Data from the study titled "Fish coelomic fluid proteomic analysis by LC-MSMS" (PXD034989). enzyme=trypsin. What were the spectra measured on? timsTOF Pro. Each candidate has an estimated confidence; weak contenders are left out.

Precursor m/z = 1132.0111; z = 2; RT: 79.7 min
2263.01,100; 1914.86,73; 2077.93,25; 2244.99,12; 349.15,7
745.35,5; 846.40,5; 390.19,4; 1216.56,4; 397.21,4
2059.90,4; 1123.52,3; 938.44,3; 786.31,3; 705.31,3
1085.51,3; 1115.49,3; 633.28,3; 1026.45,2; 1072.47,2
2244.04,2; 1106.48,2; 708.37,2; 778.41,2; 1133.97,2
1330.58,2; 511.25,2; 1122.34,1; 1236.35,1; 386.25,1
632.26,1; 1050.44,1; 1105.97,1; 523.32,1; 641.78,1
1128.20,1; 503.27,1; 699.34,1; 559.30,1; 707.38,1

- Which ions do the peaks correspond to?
  349.15 b3
390.19 y4
397.21 internal PGEI
503.27 y5
632.26 b6
707.38 y7
745.35 b7
778.41 y8
846.40 b8
938.44 y9
1085.51 y10
1216.56 y11
1330.58 y12
1914.86 y18
2059.90 b19
2077.93 y19
2263.01 parent

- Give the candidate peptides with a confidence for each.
  NAYPGEITSNMFC(cam)AGFIEGGK
Assignment confidence: very high, 99%
Close rivals: none in contention

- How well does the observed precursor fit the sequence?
  A theoretical m/z of 1132.0115 puts the error at -0.4 ppm.